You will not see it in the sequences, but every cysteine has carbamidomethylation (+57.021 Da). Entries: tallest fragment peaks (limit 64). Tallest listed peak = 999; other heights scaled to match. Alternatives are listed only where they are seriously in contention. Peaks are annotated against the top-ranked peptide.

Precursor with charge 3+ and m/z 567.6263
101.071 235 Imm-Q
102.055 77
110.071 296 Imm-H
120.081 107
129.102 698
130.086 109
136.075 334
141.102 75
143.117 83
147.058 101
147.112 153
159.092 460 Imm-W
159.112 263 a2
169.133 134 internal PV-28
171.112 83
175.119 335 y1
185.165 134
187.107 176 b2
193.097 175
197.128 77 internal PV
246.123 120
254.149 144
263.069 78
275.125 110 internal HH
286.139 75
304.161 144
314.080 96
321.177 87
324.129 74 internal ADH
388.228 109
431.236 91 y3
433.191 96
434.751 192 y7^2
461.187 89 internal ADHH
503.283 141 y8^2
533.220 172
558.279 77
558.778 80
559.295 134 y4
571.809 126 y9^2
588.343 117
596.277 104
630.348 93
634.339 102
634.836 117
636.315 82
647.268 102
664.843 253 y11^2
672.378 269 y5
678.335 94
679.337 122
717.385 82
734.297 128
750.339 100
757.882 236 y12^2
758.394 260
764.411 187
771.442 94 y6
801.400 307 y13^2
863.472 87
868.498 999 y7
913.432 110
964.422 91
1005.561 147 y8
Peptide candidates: {"VSWADHHPVLQQQR": "99%"}
Theoretical neutral mass: 1699.8543 Da; Error: +1.6 ppm; Intensity explained: 49%; Bond coverage: 11 of 13; Protein: Polyunsaturated fatty acid lipoxygenase ALOX15B (ALOX15B, O15296); Position in protein: 125-138; Species: Homo sapiens

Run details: Species sampled: Homo sapiens. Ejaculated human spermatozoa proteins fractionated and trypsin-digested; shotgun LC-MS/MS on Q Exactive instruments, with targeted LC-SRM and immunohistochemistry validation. The sample: material: ejaculated spermatozoa. Proteins were proteolysed with trypsin. Fragmentation method: HCD.